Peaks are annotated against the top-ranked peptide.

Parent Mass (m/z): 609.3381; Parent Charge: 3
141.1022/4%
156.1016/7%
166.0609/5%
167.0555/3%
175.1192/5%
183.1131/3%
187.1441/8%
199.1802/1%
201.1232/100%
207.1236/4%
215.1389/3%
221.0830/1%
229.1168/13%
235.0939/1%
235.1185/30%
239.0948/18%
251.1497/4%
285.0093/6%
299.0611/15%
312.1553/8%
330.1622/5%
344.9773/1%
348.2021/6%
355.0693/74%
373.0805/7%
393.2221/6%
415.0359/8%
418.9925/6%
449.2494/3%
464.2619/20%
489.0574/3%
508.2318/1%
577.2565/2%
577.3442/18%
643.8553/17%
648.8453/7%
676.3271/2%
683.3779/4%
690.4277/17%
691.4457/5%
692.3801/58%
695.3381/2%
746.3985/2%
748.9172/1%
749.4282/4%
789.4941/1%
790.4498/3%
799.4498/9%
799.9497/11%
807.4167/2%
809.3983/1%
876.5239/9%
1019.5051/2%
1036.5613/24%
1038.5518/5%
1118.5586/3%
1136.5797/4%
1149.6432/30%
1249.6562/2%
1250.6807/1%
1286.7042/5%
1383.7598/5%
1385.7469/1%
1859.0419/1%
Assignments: {"175.1192": "y1", "393.2221": "y3", "464.2619": "y4", "577.3442": "y5", "690.4277": "y6", "789.4941": "y7", "876.5239": "y8", "1036.5613": "y9", "1149.6432": "y10", "1286.7042": "y11", "643.8553": "y11++", "1383.7598": "y12", "692.3801": "y12++", "748.9172": "y13++", "799.4498": "y14++", "229.1168": "b2", "330.1622": "b3", "790.4498": "b7", "1136.5797": "b10", "1249.6562": "b11", "683.3779": "y12-H2O++", "312.1553": "b3-H2O", "1019.5051": "b9-H2O", "1118.5586": "b10-H2O", "201.1232": "a2", "187.1441": "int. IT-CO", "207.1236": "int. PH-CO", "215.1389": "int. IT", "235.1185": "int. PH", "251.1497": "int. HL", "348.2021": "int. LPH", "449.2494": "int. TLPH", "508.2318": "int. PHLC[+57.0215]", "799.9497": "y14++ iso1"}
Sequences that fit:
1) DITLPHLC[+57.0215]SVLLAFAR (99%)
Mods: carbamidomethylation on C8; Chemical formula: C83H136N22O22S; Calculated monoisotopic mass: 1824.9920 Da; Mass error: +0.2 ppm; Backbone bonds with an ion: 13 of 15; From protein: FAST kinase domain-containing protein 4 (TBRG4, Q969Z0); Protein positions: 363-378; Measured neutral mass: 1824.992 Da

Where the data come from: Species of origin: Homo sapiens. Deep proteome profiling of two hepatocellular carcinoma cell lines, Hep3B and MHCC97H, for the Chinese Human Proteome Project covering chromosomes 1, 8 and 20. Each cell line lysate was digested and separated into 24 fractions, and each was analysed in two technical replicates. Recorded for this sample: run type: fraction series; strain: Hep3B; material: cells; health: hepatocellular carcinoma; method: Q Exactive, data-dependent LC-MS/MS; fraction: fraction 21. Fragmentation: HCD.